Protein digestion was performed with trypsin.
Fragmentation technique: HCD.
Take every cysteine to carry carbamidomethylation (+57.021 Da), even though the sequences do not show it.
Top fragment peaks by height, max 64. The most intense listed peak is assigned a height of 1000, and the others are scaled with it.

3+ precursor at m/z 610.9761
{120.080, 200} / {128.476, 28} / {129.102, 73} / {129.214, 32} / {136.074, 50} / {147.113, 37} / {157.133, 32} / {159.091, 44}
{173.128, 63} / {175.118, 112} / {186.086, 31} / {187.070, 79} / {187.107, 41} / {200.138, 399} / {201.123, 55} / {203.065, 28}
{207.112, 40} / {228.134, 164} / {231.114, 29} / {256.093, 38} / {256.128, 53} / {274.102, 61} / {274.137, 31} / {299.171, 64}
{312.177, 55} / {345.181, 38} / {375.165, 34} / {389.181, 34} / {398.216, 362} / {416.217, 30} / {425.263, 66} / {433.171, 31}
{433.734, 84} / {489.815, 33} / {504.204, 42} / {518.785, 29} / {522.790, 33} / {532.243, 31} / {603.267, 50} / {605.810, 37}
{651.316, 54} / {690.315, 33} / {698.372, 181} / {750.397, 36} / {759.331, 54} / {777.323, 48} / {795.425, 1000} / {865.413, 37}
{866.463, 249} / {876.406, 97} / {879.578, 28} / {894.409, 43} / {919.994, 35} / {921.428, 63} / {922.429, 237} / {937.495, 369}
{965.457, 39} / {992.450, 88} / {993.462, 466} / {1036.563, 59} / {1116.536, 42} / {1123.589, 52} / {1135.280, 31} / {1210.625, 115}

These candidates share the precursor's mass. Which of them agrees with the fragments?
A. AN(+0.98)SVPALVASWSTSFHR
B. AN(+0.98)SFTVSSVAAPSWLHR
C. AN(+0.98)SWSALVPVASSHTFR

B; AN(+0.98)SFTVSSVAAPSWLHR.

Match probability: 0.99
Annotated peaks: {"imm(F)": 120.080, "imm(W)": 159.091, "TV-CO internal": 173.128, "y1": 175.118, "b2": 187.070, "VS internal": 187.107, "TV internal": 201.123, "N(+0.98)S internal": 203.065, "b3-H2O": 256.093, "APS internal": 256.128, "b3": 274.102, "VSS internal": 274.137, "y2": 312.177, "y6^2": 398.216, "y3": 425.263, "y7^2": 433.734, "b5-H2O": 504.204, "y9^2": 518.785, "b6-H2O": 603.267, "y11^2": 605.810, "b7-H2O": 690.315, "y5": 698.372, "y6": 795.425, "y7": 866.463, "b9-H2O": 876.406, "b9": 894.409, "y8": 937.495, "b10": 965.457, "y9": 1036.563, "y10": 1123.589, "y11": 1210.625}